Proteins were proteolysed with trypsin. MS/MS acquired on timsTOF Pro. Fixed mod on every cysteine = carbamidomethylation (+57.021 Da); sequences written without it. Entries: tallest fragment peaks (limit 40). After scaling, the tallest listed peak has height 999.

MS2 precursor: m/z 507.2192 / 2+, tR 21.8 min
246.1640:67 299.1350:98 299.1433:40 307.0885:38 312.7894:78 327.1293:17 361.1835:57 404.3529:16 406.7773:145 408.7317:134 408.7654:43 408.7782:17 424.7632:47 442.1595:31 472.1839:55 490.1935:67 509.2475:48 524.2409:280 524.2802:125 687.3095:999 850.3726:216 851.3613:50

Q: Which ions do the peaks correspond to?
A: 361.18 (y3), 524.24 (y4), 687.31 (y5), 850.37 (y6), 327.13 (b2), 490.19 (b3), 472.18 (b3-H2O), 299.14 (a2), 442.16 (int(YYD))

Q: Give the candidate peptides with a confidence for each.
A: YYYYDAR (99%)

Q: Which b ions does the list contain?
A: b2 and b3.

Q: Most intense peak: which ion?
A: Peak at m/z 687.3095, assigned y5: the last 5 residues (YYDAR), charge 1+.